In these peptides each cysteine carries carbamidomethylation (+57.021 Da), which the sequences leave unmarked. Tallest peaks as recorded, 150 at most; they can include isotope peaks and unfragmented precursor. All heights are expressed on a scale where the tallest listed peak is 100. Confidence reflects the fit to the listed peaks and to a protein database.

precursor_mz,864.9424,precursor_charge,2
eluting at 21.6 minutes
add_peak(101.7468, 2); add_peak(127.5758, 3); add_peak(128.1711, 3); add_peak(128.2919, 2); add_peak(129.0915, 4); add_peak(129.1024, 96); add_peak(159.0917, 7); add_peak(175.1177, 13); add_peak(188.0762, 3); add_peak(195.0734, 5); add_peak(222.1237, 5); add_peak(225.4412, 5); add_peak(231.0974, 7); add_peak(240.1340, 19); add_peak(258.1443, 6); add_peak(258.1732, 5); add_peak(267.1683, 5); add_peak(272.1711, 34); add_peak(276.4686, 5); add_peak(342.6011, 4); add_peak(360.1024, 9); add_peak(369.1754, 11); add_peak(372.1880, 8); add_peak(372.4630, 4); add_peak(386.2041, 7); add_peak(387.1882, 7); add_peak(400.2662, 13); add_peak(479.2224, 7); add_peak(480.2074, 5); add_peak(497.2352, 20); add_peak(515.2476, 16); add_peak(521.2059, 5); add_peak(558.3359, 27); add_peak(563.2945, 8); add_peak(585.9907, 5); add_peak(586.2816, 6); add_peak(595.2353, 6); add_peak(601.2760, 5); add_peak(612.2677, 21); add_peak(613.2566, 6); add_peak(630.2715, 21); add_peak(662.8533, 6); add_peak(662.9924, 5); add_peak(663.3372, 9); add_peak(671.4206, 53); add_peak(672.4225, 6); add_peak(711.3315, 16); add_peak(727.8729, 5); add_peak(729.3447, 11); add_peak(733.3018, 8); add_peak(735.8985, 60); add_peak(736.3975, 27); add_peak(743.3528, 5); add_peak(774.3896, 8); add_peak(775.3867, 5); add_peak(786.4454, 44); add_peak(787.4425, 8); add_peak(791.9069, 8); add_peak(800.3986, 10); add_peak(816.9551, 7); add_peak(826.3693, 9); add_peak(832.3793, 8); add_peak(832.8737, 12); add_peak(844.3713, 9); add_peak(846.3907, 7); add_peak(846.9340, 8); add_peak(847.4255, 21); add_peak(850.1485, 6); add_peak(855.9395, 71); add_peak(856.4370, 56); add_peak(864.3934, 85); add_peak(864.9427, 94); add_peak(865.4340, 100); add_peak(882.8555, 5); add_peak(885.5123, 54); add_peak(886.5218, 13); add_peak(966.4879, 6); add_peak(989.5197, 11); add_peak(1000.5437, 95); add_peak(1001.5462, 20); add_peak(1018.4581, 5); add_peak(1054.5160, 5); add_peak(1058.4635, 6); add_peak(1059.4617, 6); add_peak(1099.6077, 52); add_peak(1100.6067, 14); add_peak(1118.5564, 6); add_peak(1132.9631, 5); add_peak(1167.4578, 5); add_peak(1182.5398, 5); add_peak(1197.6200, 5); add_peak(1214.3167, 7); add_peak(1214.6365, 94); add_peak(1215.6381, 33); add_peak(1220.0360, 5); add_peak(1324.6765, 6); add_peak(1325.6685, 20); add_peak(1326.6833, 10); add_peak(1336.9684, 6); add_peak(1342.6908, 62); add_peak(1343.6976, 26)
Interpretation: EEKQDVDVDLSAKPR
Posterior probability: 0.99
Mods: none
Monoisotopic mass: 1727.8690 Da
Error: +0.7 ppm
Explained intensity: 67%
Measured neutral mass: 1727.870 Da
Residues the ladder does not order: S11-A12
Ion assignments:
y1	175.12
a2	231.10
EK-18 internal	240.13
EK internal	258.14
y2	272.17
b3-18	369.18
KQD internal	372.19
EKQ internal	386.20
b3	387.19
y3	400.27
b4-18	497.24
b4	515.25
y5	558.34
b10^2	586.28
b5-18	612.27
b5	630.27
y12-18^2	662.85
y12-17^2	663.34
y6	671.42
y6+i	672.42
b6-18	711.33
b6	729.34
y13^2	735.90
y13^2+i	736.40
y7	786.45
y7+i	787.44
y14-17^2	791.91
b7	844.37
parent-18^2	855.94
parent-18^2+i	856.44
parent^2	864.94
y8	885.51
y8+i	886.52
y9	1000.54
y9+i	1001.55
b9	1058.46
b9+i	1059.46
y10	1099.61
y10+i	1100.61
y11-17	1197.62
y11	1214.64
y11+i	1215.64
y12-18	1324.68
y12-17	1325.67
y12-17+i	1326.68
y12	1342.69
y12+i	1343.70

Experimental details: Sample details: run type: standard. Ions fragmented via HCD. The sample consists of synthetic peptides.